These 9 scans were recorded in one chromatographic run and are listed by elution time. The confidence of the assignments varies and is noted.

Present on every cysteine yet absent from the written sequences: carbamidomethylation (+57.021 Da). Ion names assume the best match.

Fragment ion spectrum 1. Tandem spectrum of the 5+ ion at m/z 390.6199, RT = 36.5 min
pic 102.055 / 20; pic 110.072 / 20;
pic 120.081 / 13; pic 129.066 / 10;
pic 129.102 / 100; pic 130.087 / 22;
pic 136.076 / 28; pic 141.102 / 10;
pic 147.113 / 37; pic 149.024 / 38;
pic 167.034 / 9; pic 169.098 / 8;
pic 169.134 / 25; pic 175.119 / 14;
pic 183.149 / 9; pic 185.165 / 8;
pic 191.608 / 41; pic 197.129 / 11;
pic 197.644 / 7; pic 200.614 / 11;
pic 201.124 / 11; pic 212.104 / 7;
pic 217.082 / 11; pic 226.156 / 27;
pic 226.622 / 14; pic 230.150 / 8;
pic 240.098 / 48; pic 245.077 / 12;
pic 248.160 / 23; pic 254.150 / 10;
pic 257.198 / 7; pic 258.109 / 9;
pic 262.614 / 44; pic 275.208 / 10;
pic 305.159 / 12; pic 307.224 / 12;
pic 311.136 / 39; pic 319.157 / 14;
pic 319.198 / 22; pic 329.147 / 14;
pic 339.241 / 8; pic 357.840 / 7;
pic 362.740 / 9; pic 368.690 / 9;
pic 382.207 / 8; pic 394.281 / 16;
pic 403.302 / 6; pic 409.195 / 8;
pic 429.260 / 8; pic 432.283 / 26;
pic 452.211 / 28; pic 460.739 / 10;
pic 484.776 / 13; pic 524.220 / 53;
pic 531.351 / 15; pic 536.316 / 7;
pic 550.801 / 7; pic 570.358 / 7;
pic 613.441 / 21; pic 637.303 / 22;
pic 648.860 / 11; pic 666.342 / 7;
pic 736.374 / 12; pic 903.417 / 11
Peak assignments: 147.113 is y1; 275.208 is y2; 613.441 is y5; 307.224 is y5^2+; 429.260 is y7^2+; 550.801 is y10^2+; 648.860 is y12^2+; 258.109 is b2; 329.147 is b3; 129.102 is y1-H2O; 130.087 is y1-NH3; 257.198 is y2-H2O; 362.740 is y6-H2O^2+; 484.776 is y8-H2O^2+; 240.098 is b2-H2O; 311.136 is b3-H2O; 102.055 is a1; 254.150 is int PVG; 339.241 is int PVK[Methyl]; 536.316 is int PKPVGG
Leading candidate: EQAVPKPVGGEDEPVK[Methyl]KK - outside chance
Neutral mass: 1948.063 Da

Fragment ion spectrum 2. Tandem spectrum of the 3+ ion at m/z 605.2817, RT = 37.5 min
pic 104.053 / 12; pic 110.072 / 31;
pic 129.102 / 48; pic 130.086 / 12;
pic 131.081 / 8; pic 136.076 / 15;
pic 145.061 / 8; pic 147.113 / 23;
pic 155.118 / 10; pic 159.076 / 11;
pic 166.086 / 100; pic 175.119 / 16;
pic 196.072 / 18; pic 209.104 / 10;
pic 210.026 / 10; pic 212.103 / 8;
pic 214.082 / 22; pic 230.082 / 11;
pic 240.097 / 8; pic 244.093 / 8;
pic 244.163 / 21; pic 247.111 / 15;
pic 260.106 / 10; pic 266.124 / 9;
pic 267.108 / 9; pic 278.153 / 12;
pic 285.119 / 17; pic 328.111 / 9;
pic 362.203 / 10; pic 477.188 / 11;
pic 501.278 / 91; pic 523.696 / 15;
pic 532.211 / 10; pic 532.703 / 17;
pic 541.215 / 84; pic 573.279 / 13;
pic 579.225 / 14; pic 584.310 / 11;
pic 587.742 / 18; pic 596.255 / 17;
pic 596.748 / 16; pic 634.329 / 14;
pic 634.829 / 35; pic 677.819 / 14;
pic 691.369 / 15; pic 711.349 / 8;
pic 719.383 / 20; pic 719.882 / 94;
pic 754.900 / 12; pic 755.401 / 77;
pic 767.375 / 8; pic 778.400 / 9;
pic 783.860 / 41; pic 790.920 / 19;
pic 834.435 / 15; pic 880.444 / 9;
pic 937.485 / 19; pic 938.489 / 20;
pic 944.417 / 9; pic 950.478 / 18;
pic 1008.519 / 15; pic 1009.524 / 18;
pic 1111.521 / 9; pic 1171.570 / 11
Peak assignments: 147.113 is y1; 278.153 is y2; 1111.521 is y9; 677.819 is y11^2+; 783.860 is y13^2+; 247.111 is b2; 129.102 is y1-H2O; 130.086 is y1-NH3; 104.053 is immonium M
Leading candidate: VM[Oxidation]PDDKCEDKTSLMK selected as M+1 - favoured
Neutral mass: 1812.823 Da (M+1 peak)

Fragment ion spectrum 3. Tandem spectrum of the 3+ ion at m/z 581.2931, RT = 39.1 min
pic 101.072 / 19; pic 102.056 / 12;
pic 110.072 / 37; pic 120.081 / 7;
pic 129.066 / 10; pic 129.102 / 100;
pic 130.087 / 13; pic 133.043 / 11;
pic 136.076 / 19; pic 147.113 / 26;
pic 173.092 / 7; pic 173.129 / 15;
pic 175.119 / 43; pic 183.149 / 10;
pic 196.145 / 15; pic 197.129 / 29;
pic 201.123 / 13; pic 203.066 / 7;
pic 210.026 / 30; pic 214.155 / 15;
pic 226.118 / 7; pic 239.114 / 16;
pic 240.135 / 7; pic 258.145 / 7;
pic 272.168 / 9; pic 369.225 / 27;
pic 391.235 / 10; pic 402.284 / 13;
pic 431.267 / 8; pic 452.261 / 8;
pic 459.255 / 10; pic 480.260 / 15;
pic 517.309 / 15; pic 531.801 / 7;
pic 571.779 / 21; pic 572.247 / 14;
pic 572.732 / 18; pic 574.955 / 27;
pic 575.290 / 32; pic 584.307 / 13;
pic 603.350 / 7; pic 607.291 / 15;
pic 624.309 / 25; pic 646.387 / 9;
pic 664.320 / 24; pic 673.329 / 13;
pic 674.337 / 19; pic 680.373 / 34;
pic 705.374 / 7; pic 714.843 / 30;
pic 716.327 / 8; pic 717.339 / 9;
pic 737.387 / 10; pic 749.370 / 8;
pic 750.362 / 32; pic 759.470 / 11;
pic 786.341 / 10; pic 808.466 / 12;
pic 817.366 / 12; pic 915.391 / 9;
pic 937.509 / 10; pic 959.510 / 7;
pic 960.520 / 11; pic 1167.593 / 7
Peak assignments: 175.119 is y1; 402.284 is y3; 517.309 is y4; 680.373 is y5; 808.466 is y6; 937.509 is y7; 1167.593 is y9; 584.307 is y9^2+; 664.320 is y10^2+; 714.843 is y11^2+; 750.362 is y12^2+; 786.341 is b7-H2O; 915.391 is b8-H2O; 101.072 is a1; 214.155 is a2; 574.955 is prec-H2O^3+; 102.056 is immonium E; 133.043 is immonium C(cam); 136.076 is immonium Y; 575.290 is prec-H2O^3+ M+1
Leading candidate: QLATCTEEKYDVKR selected as M+1 - secure
Formula: C73H121N21O26S
Bond coverage: 10 of 13
Neutral mass: 1740.857 Da (M+1 peak)
Stretches of unproven order: Q1-L2, T6-E7, V12-K13

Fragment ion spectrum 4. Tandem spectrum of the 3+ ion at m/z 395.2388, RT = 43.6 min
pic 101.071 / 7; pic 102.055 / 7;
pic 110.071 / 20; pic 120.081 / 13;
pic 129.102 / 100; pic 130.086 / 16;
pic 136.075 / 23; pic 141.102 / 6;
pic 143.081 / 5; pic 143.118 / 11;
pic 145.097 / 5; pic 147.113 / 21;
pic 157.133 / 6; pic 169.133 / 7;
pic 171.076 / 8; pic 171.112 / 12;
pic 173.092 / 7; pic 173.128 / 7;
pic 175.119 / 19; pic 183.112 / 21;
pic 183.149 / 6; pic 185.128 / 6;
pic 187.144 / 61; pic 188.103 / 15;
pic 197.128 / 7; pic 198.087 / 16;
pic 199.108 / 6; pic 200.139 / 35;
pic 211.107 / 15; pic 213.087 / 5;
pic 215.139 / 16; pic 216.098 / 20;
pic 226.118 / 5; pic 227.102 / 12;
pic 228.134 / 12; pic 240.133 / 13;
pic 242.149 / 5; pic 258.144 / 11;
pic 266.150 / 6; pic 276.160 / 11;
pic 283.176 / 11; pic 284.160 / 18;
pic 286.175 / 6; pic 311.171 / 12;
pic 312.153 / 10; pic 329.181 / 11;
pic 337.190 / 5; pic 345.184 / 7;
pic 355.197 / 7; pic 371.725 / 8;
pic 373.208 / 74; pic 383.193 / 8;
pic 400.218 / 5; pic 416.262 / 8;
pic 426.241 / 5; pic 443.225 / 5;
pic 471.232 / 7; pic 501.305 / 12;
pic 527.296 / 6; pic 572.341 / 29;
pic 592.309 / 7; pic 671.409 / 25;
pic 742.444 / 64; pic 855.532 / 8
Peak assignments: none made
Leading candidate: no reliable match
Neutral mass: 1182.695 Da

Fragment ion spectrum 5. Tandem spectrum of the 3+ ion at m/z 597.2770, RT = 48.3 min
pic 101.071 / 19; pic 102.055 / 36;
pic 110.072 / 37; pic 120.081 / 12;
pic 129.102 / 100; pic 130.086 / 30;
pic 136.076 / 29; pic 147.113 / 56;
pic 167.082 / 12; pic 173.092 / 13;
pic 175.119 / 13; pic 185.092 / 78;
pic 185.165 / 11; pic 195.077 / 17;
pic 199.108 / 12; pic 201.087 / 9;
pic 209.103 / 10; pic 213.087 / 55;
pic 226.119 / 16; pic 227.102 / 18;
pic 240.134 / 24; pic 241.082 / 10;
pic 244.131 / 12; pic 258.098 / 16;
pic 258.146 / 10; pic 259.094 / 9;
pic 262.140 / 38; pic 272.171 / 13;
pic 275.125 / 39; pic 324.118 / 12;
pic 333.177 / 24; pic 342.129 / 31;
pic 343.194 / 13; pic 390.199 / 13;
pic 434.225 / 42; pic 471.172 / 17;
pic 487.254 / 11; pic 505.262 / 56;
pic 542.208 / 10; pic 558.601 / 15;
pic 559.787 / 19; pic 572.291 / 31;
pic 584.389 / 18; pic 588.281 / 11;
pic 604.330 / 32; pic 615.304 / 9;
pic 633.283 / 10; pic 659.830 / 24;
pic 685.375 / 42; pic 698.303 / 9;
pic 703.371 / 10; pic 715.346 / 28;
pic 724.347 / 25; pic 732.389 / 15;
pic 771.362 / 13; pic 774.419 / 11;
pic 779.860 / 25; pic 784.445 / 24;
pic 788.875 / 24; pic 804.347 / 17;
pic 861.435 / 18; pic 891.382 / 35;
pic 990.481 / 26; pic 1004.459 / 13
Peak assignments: 147.113 is y1; 262.140 is y2; 333.177 is y3; 434.225 is y4; 505.262 is y5; 604.330 is y6; 732.389 is y7; 861.435 is y8; 990.481 is y9; 559.787 is y10^2+; 659.830 is y12^2+; 724.347 is y13^2+; 788.875 is y14^2+; 558.601 is y15^3+; 213.087 is b2; 342.129 is b3; 471.172 is b4; 542.208 is b5; 129.102 is y1-H2O; 130.086 is y1-NH3; 244.131 is y2-H2O; 209.103 is y4-NH3^2+; 487.254 is y5-H2O; 615.304 is y11-H2O^2+; 715.346 is y13-H2O^2+; 779.860 is y14-H2O^2+; 195.077 is b2-H2O; 324.118 is b3-H2O; 185.092 is a2; 173.092 is int AT; 199.108 is int PE-CO; 201.087 is int EA; 227.102 is int PE; 240.134 is int EK-H2O; 241.082 is int EE-H2O; 258.146 is int EK; 259.094 is int EE; 101.071 is immonium Q; 102.055 is immonium E
Leading candidate: DPEEAEKEEQVATADK selected as M+1 - secure
Formula: C73H117N19O33
Bond coverage: 15 of 15
Neutral mass: 1788.809 Da (M+1 peak)
Stretches of unproven order: none

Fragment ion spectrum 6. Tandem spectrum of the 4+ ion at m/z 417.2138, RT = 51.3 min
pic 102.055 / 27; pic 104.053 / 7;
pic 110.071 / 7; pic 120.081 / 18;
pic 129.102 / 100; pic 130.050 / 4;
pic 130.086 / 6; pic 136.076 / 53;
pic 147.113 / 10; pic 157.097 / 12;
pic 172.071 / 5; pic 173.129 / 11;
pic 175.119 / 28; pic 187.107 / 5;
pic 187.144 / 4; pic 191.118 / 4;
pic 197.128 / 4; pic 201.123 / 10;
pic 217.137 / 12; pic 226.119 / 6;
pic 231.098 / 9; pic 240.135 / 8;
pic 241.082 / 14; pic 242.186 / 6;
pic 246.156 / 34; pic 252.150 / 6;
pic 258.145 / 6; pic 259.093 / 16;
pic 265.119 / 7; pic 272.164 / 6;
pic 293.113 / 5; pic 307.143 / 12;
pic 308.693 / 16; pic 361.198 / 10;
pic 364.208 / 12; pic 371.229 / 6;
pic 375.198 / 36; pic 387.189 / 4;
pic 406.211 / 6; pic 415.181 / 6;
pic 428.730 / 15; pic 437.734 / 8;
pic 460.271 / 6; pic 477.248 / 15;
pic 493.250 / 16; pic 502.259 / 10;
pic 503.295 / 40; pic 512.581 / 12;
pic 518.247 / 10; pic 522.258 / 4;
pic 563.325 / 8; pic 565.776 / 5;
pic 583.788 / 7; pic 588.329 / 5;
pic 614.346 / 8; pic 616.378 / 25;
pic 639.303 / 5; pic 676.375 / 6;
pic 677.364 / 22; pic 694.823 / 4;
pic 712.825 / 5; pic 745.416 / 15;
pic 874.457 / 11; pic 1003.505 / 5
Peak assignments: 175.119 is y1; 246.156 is y2; 375.198 is y3; 503.295 is y4; 252.150 is y4^2+; 616.378 is y5; 308.693 is y5^2+; 745.416 is y6; 874.457 is y7; 437.734 is y7^2+; 1003.505 is y8; 502.259 is y8^2+; 583.788 is y9^2+; 712.825 is y11^2+; 242.186 is b2; 371.229 is b3; 364.208 is y6-H2O^2+; 428.730 is y7-H2O^2+; 493.250 is y8-H2O^2+; 639.303 is y10-H2O^2+; 231.098 is int EE-CO; 240.135 is int KE-H2O; 241.082 is int EE-H2O; 258.145 is int KE; 259.093 is int EE; 265.119 is int EY-CO; 293.113 is int EY; 102.055 is immonium E; 136.076 is immonium Y
Leading candidate: VK[Methyl]EEYEEELKEAR - favoured / VKE[Methyl]EYEEELKEAR - outside chance
Neutral mass: 1664.826 Da

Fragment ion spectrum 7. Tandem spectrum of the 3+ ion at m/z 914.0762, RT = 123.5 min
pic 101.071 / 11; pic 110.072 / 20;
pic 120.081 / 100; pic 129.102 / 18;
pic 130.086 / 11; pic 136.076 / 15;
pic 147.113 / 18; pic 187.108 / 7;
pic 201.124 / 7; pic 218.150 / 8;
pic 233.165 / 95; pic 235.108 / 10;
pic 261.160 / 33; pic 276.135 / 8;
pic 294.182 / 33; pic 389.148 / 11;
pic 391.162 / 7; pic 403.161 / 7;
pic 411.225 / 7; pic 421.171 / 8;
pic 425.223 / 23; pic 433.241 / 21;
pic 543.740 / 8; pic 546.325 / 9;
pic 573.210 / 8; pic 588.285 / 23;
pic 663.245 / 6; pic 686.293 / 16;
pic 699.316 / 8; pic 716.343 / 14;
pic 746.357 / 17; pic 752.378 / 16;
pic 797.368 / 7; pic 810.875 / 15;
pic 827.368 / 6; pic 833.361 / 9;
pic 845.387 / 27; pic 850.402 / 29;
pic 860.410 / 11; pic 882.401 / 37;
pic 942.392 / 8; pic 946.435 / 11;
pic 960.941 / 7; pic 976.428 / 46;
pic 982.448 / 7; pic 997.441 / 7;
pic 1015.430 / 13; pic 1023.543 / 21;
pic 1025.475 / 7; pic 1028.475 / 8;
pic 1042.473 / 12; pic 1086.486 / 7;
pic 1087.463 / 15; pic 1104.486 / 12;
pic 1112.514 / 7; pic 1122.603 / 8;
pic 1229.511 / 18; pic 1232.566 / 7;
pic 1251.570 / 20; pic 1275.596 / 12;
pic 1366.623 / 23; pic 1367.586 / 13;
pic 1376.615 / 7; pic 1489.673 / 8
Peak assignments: 147.113 is y1; 294.182 is y2; 425.223 is y3; 588.285 is y4; 716.343 is y5; 845.387 is y6; 976.428 is y7; 1104.486 is y8; 261.160 is b2; 833.361 is b7; 1489.673 is b14; 129.102 is y1-H2O; 130.086 is y1-NH3; 699.316 is y5-NH3; 1086.486 is y8-H2O; 1087.463 is y8-NH3; 543.740 is y8-H2O^2+; 1042.473 is b10-H2O; 233.165 is a2; 276.135 is int FQ; 389.148 is int QME; 391.162 is int DFQ; 403.161 is int EQY-H2O; 421.171 is int EQY; 101.071 is immonium Q; 110.072 is immonium H; 120.081 is immonium F; 136.076 is immonium Y
Leading candidate: FLACSTH[Oxidation]LGGTNVDFQMEQYMFK - favoured
Neutral mass: 2739.207 Da

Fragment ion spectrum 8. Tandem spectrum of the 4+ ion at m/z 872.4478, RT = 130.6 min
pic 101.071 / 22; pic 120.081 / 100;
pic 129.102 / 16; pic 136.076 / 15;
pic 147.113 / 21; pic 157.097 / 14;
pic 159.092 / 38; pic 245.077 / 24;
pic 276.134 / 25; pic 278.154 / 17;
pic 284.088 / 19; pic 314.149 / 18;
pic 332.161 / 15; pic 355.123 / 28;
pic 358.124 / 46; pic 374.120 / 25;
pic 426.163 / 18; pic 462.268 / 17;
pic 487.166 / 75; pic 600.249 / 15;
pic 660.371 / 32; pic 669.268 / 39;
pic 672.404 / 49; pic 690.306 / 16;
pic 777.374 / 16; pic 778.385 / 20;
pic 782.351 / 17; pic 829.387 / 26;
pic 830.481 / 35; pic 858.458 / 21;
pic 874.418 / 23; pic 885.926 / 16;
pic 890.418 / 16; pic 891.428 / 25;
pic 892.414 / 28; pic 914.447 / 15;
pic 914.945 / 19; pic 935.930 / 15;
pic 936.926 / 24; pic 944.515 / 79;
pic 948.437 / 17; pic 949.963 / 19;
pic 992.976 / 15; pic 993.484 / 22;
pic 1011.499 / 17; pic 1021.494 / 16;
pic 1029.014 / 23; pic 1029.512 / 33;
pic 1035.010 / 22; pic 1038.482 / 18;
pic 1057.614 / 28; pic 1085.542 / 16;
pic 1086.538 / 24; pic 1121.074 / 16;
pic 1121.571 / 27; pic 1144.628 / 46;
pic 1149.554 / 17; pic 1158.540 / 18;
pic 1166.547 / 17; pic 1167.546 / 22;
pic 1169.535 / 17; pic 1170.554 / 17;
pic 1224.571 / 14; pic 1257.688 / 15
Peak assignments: 147.113 is y1; 660.371 is y6; 858.458 is y8; 829.387 is b15^2+; 885.926 is b16^2+; 914.447 is b17^2+; 949.963 is b18^2+; 1035.010 is b20^2+; 129.102 is y1-H2O; 101.071 is immonium Q; 120.081 is immonium F; 136.076 is immonium Y; 159.092 is immonium W; 914.945 is b17^2+ M+1
Leading candidate: RQSPM[Oxidation]FNHLSGVSEAIGALGWVSVSPTPGPYVK selected as M+2 - uncertain / RQSP[Oxidation]MFNHLSGVSEAIGALGWVSVSPTPGPYVK selected as M+2 - outside chance
Neutral mass: 3485.762 Da (M+2 peak)

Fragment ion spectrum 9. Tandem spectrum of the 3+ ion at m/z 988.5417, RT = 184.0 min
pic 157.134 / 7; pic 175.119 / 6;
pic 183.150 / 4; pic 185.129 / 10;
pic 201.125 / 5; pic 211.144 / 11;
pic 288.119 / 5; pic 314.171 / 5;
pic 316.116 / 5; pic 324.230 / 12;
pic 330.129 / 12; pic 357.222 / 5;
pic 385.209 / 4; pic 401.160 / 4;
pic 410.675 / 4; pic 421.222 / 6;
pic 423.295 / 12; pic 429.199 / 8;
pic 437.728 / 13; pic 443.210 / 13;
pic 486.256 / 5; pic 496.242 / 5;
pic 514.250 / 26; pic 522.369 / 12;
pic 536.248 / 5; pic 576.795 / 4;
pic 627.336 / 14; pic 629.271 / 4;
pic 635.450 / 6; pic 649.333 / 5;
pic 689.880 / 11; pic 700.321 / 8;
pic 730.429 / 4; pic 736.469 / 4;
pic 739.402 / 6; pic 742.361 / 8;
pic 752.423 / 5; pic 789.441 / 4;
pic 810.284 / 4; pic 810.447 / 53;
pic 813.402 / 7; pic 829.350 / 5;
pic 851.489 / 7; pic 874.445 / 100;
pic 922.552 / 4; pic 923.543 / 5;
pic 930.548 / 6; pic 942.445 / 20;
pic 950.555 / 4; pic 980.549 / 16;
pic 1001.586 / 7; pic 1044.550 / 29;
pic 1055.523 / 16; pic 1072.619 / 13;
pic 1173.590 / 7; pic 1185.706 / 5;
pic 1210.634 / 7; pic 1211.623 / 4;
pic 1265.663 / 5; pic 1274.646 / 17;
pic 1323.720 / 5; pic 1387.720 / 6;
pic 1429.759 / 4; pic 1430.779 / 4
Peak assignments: 175.119 is y1; 185.129 is b2; 314.171 is b3; 443.210 is b4; 514.250 is b5; 627.336 is b6; 742.361 is b7; 813.402 is b8; 942.445 is b9; 1055.523 is b10; 1265.663 is b12; 496.242 is b5-H2O; 157.134 is a2; 486.256 is a5; 288.119 is int TEG; 316.116 is int DAE; 324.230 is int IPL; 330.129 is int EEA; 423.295 is int PLIV; 429.199 is int EAID; 522.369 is int PLIVV; 635.450 is int PLIVVI
Leading candidate: AIEEAIDAEIPLIVVITEGIPQQDMVR selected as M+1 - probable
Formula: C131H220N32O43S
Bond coverage: 11 of 26
Neutral mass: 2962.603 Da (M+1 peak)
Stretches of unproven order: A1-I2, P11-L12, I13-V26

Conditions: This sample is of Dreissena rostriformis bugensis origin. Experimental condition: material: digestive gland. The proteins were cleaved with trypsin. Acquisition instrument: Q Exactive HF-X.